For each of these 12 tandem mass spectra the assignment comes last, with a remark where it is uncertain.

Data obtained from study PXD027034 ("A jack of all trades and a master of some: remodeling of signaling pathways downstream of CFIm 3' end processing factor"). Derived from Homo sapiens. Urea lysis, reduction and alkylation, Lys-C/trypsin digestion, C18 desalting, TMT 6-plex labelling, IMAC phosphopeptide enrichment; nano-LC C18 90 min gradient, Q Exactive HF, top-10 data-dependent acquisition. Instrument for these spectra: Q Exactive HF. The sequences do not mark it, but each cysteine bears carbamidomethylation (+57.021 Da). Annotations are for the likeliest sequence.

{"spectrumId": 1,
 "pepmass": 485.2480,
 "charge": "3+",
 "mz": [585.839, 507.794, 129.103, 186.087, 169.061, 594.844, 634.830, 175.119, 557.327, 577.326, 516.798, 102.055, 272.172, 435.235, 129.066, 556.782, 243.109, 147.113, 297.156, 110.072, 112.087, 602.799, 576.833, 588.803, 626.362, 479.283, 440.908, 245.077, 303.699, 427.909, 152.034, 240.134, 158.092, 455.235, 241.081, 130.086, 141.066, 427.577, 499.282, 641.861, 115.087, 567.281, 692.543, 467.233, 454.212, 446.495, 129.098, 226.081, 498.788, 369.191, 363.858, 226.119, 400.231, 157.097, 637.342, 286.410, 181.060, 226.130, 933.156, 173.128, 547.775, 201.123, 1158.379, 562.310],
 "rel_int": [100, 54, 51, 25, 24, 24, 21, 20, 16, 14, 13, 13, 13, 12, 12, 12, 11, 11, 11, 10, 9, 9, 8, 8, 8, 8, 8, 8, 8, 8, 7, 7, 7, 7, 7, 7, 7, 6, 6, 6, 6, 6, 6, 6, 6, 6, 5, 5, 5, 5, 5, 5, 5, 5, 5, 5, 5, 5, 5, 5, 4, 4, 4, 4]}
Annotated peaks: nothing assigned
Sequence: no reliable match

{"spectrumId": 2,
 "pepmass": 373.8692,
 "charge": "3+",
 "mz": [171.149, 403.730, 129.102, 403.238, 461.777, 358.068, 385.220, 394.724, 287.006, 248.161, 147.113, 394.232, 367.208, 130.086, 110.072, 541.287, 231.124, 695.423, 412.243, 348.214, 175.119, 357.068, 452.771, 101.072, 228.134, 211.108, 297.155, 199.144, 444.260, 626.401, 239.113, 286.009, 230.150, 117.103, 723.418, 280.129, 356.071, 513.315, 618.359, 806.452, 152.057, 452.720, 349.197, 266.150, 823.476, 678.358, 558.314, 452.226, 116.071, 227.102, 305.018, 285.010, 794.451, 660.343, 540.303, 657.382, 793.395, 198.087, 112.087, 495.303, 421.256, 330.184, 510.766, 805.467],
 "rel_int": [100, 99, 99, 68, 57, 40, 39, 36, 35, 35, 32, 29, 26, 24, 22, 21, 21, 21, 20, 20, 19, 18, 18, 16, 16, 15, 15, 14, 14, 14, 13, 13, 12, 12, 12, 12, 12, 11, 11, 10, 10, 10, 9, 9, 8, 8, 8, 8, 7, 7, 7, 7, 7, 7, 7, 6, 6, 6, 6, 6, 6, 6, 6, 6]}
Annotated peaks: 147.113 [y(1) +K]; 248.161 [y(2) +T]; 385.220 [y(3) +H]; 513.315 [y(4) +K]; 626.401 [y(5) +I]; 793.395 [y(6) +S[Phospho]]; 510.766 [y(8)^2+ +VQ]; 199.144 [b(2) +VV]; 129.102 [y(1)-18]; 130.086 [y(1)-17]; 230.150 [y(2)-18]; 116.071 [y(2)-17^2+]; 367.208 [y(3)-18]; 495.303 [y(4)-18]; 695.423 [y(6)-98]; 348.214 [y(6)-98^2+]; 823.476 [y(7)-98]; 412.243 [y(7)-98^2+]; 452.226 [y(7)-18^2+]; 452.720 [y(7)-17^2+]; 461.777 [y(8)-98^2+]; 171.149 [a(2)]; 101.072 [Q immonium]; 110.072 [H immonium]
Sequence: VVQS[Phospho]IKHTK - 0.99
Molecular formula: C46H83N14O16P; Precursor error: +0.8 ppm; Bond coverage: 8 of 8; Source protein: Serine/threonine-protein kinase D3 (PRKD3, O94806); Order not shown by the fragments: none

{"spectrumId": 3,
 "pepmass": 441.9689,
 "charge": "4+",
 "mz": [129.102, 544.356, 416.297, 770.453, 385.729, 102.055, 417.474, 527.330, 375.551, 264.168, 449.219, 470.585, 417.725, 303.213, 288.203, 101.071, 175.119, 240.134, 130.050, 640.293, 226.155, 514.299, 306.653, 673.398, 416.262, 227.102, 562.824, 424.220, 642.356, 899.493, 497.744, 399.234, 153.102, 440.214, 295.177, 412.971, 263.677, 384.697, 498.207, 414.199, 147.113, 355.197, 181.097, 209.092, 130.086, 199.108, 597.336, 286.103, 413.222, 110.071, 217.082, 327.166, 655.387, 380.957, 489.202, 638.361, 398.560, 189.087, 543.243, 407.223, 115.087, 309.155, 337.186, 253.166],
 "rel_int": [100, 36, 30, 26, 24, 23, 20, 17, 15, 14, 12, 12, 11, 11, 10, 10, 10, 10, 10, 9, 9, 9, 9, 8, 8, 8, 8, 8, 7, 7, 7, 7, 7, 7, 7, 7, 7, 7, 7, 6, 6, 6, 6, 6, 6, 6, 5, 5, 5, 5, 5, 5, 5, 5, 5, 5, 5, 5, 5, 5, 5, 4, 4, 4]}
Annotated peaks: 147.113 [y(1) +K]; 303.213 [y(2) +R]; 416.297 [y(3) +L]; 544.356 [y(4) +Q]; 673.398 [y(5) +E]; 770.453 [y(6) +P]; 385.729 [y(6)^2+]; 899.493 [y(7) +E]; 514.299 [y(8)^2+ +K]; 562.824 [y(9)^2+ +P]; 375.551 [y(9)^3+]; 130.050 [b(1) +[Acetyl]-S]; 498.207 [b(8)^2+]; 129.102 [y(1)-18]; 130.086 [y(1)-17]; 527.330 [y(4)-17]; 264.168 [y(4)-17^2+]; 655.387 [y(5)-18]; 597.336 [y(10)-98^2+]; 240.134 [b(2)-18]; 327.166 [b(3)-18]; 543.243 [b(5)-98]; 640.293 [b(6)-98]; 384.697 [b(7)-98^2+]; 449.219 [b(8)-98^2+]; 489.202 [b(8)-18^2+]; 497.744 [b(9)-98^2+]; 102.055 [a(1)]; 417.474 [precursor-98^4+]; 189.087 [SE-28 internal]; 199.108 [EP-28 internal]; 209.092 [EP-18 internal]; 217.082 [SE internal]; 226.155 [PK internal]; 227.102 [EP internal]; 337.186 [PKE-18 internal]; 355.197 [PKE internal]; 101.071 [Q immonium]; 417.725 [precursor-98^4+ isotope]
Sequence: [Acetyl]-SKSES[Phospho]PKEPEQLRK - 0.70; or [Acetyl]-S[Phospho]KSESPKEPEQLRK - 0.15; or [Acetyl]-SKS[Phospho]ESPKEPEQLRK - 0.10
Same sequence; the site is what is uncertain.

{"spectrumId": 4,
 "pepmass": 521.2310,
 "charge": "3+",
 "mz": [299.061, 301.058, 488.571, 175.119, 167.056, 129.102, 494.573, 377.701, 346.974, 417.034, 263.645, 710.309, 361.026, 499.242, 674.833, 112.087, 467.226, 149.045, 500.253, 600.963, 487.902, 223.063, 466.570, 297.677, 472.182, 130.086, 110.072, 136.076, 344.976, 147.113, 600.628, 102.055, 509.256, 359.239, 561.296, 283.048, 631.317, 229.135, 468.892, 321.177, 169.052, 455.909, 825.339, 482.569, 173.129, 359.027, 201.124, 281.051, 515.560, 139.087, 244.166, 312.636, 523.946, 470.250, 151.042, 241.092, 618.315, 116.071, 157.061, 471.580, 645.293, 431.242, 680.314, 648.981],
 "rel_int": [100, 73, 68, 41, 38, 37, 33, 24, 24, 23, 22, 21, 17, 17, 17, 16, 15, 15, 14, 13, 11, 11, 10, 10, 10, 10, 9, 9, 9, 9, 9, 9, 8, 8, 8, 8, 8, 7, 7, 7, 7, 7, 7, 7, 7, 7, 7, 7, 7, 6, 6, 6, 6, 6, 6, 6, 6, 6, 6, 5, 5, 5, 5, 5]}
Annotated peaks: 175.119 [y(1) +R]; 467.226 [y(3) +YE]; 710.309 [y(5) +QD]; 825.339 [y(6) +D]; 229.135 [b(4)^2+]; 312.636 [b(5)^2+ +S[Phospho]]; 263.645 [b(5)-98^2+]; 377.701 [b(7)-98^2+]; 499.242 [b(9)-98^2+]; 645.293 [b(11)-98^2+]; 488.571 [precursor-98^3+]; 515.560 [precursor-17^3+]; 102.055 [E immonium]; 112.087 [R-17 immonium]; 136.076 [Y immonium]
Sequence: SRGRS[Phospho]IDQDYER - 0.70; or S[Phospho]RGRSIDQDYER - 0.25
Same sequence; the site is what is uncertain.
Source protein: Tight junction protein 2 (TJP2, Q9UDY2)

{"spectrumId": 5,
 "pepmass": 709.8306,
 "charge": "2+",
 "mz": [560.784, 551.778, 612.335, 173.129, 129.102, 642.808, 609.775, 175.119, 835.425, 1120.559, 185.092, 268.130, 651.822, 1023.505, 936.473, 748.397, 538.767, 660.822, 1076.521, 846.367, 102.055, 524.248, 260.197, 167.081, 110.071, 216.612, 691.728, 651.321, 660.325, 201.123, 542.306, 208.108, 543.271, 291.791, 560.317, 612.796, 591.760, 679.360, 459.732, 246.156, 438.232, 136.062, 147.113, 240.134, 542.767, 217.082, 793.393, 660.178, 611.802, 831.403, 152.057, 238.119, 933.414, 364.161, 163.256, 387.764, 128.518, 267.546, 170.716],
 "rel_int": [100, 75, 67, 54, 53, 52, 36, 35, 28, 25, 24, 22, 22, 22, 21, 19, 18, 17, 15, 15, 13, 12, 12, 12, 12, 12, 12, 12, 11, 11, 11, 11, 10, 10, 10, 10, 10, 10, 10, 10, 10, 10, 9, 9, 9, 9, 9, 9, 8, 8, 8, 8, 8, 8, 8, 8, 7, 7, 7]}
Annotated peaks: 175.119 [y(1) +R]; 846.367 [y(7)]; 933.414 [y(8) +S]; 609.775 [y(11)^2+ +PST]; 201.123 [b(2) +SL]; 660.325 [b(7)]; 560.317 [y(5)-98]; 748.397 [y(7)-98]; 835.425 [y(8)-98]; 936.473 [y(9)-98]; 1023.505 [y(10)-98]; 1120.559 [y(11)-98]; 560.784 [y(11)-98^2+]; 173.129 [a(2)]
Sequence: SLPSTSSTS[Phospho]STKR - 0.35; or SLPSTSSTSS[Phospho]TKR - 0.30; or SLPSTSSTSST[Phospho]KR - 0.15; or SLPSTSS[Phospho]TSSTKR - 0.10
Same sequence; the site is what is uncertain.
Source protein: Nuclear factor 1 A-type (NFIA, Q12857)

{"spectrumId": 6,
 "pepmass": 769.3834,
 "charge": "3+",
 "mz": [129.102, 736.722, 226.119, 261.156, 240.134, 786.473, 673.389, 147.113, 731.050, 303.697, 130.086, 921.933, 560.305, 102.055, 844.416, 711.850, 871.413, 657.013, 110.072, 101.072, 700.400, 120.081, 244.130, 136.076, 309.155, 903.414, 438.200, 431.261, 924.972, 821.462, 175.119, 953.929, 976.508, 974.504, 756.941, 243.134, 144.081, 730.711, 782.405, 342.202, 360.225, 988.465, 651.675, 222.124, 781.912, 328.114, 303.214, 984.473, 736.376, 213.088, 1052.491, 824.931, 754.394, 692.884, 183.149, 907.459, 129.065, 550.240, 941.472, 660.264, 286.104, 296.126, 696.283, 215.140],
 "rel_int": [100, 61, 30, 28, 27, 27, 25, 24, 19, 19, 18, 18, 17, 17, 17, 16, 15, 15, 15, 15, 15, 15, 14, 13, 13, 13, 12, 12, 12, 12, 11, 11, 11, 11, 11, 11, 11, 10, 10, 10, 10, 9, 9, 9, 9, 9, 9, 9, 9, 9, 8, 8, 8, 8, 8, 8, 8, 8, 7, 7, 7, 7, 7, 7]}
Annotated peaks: nothing assigned
Sequence: no confident match

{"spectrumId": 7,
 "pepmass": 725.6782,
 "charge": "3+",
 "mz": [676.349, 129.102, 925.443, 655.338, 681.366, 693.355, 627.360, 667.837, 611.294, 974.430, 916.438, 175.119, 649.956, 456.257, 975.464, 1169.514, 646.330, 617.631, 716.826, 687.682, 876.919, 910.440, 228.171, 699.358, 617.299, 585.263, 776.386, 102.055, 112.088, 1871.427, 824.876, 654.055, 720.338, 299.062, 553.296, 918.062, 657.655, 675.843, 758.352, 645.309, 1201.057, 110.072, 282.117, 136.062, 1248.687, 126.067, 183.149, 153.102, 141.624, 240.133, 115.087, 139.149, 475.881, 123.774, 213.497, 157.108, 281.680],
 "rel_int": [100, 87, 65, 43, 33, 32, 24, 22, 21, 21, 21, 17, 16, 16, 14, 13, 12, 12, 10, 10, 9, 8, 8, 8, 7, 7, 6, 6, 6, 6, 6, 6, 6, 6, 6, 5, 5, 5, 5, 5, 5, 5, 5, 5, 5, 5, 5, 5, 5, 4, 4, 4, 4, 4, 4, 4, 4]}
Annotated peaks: nothing assigned
Sequence: unknown

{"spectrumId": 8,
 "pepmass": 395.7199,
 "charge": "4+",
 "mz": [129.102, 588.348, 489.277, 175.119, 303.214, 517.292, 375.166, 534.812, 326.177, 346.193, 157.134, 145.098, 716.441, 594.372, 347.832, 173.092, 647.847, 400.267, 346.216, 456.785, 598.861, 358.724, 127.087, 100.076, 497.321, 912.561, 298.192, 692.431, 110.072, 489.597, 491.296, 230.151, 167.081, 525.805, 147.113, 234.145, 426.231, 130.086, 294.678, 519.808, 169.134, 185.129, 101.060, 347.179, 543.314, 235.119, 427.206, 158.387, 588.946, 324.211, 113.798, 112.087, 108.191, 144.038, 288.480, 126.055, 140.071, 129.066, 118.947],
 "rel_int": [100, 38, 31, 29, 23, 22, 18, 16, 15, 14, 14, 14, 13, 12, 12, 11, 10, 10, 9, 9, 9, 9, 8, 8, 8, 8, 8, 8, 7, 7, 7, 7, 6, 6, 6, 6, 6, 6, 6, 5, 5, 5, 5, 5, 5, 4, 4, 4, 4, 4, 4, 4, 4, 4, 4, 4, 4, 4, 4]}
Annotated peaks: 175.119 [y(1) +R]; 303.214 [y(2) +K]; 489.277 [y(4) +GE]; 588.348 [y(5) +V]; 294.678 [y(5)^2+]; 716.441 [y(6) +K]; 358.724 [y(6)^2+]; 912.561 [y(8) +PV]; 456.785 [y(8)^2+]; 647.847 [y(11)^2+ +KSS[Phospho]]; 489.597 [y(13)^3+ +AT]; 185.129 [b(2) +LA]; 491.296 [y(9)-98^2+]; 534.812 [y(10)-98^2+]; 598.861 [y(11)-98^2+]; 157.134 [a(2)]; 112.087 [R-17 immonium]
Sequence: LATKSS[Phospho]PVKVGEKR - 0.95
Molecular formula: C65H119N20O23P; Precursor error: +0.7 ppm; Bond coverage: 9 of 13; Source protein: DNA ligase 3 (LIG3, P49916); Order not shown by the fragments: K4-S6, P7-V8, G11-E12

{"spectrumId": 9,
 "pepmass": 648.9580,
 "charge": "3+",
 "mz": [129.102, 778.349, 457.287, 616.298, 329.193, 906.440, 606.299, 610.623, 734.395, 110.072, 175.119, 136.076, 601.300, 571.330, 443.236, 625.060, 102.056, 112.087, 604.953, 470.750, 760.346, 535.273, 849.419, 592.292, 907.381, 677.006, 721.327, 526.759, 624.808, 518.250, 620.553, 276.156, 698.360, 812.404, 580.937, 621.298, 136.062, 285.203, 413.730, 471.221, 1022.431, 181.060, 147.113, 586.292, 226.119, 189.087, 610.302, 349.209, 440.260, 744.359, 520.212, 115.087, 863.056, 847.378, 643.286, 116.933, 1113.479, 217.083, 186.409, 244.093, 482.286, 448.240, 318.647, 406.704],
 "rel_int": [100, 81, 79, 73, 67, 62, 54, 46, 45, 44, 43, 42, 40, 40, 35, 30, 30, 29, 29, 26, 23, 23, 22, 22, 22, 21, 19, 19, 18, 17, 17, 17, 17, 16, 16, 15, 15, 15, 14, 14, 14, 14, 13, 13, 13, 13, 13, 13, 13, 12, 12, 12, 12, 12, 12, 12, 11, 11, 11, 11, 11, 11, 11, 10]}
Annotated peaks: 175.119 [y(1) +R]; 329.193 [y(3) +PG]; 443.236 [y(4) +N]; 606.299 [y(5) +Y]; 721.327 [y(6) +D]; 778.349 [y(7) +G]; 285.203 [b(2) +KR]; 349.209 [b(7)-98^2+]; 413.730 [b(8)-98^2+]; 470.750 [b(9)-98^2+]; 535.273 [b(10)-98^2+]; 621.298 [b(12)-98^2+]; 616.298 [precursor-98^3+]; 643.286 [precursor-17^3+]; 102.056 [E immonium]; 112.087 [R-17 immonium]; 136.076 [Y immonium]
Sequence: KRKASGS[Phospho]ENEGDYNPGR - 0.60; or KRKAS[Phospho]GSENEGDYNPGR - 0.35
Same sequence; the site is what is uncertain.
Source protein: DNA topoisomerase 2-beta (TOP2B, Q02880)

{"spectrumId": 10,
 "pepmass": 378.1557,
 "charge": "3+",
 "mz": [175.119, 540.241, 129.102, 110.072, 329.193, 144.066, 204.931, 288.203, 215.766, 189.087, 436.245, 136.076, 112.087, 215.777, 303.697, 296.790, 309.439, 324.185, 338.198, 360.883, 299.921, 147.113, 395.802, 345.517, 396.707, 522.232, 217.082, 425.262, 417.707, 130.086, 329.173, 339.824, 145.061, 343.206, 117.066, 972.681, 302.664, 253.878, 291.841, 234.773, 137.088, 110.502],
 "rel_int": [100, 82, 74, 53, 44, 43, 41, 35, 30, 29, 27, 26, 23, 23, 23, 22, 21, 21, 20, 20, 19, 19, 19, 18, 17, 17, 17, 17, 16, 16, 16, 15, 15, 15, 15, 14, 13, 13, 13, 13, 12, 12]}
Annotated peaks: nothing assigned
Sequence: unassigned

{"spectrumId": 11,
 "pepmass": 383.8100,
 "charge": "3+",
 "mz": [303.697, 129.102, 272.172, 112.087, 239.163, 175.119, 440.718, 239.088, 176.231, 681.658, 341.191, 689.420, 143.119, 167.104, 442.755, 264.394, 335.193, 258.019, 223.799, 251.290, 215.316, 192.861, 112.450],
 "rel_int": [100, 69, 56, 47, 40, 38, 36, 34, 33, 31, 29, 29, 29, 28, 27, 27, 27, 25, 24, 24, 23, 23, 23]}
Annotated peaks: nothing assigned
Sequence: no confident match

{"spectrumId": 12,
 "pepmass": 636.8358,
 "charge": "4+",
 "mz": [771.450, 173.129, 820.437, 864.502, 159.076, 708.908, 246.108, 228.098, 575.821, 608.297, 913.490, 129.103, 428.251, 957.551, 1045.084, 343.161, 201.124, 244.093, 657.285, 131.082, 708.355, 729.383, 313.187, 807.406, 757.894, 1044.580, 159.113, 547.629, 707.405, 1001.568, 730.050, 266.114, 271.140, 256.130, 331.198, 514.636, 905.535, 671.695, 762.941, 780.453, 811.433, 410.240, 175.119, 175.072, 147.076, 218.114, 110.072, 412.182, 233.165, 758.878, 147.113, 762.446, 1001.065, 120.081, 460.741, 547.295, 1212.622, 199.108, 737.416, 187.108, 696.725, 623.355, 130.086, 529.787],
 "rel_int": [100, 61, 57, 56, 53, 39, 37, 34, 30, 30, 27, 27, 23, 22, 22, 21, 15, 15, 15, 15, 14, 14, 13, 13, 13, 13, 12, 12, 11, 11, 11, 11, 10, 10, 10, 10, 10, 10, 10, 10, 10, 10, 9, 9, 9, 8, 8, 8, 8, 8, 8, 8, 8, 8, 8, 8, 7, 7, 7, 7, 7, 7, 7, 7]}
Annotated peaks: 147.113 [y(1) +K]; 331.198 [y(3) +PS]; 428.251 [y(4) +P]; 820.437 [y(14)^2+]; 547.295 [y(14)^3+]; 913.490 [y(16)^2+ +SV]; 729.383 [y(20)^3+]; 159.076 [b(2) +TG]; 246.108 [b(3) +S]; 129.103 [y(1)-18]; 130.086 [y(1)-17]; 313.187 [y(3)-18]; 410.240 [y(4)-18]; 707.405 [y(7)-98]; 623.355 [y(11)-98^2+]; 771.450 [y(14)-98^2+]; 811.433 [y(14)-18^2+]; 864.502 [y(16)-98^2+]; 957.551 [y(18)-98^2+]; 1001.065 [y(19)-98^2+]; 1044.580 [y(20)-98^2+]; 228.098 [b(3)-18]; 131.082 [a(2)]; 218.114 [a(3)]; 147.076 [SS-28 internal]; 159.113 [SV-28 internal]; 173.129 [SI-28 internal]; 175.072 [SS internal]; 187.108 [SV internal]; 201.124 [SI internal]; 547.629 [y(14)^3+ isotope]; 1001.568 [y(19)-98^2+ isotope]; 1045.084 [y(20)-98^2+ isotope]
Sequence: TGSISSSVSVPAKPERRPS[Phospho]LPPSK - 0.98
Molecular formula: C106H183N32O38P; Precursor error: +1.3 ppm; Bond coverage: 8 of 23; Source protein: Zinc finger CCCH domain-containing protein 14 (ZC3H14, Q6PJT7); Order not shown by the fragments: T1-G2, S5-V8, S9-V10, P11-L20, P22-S23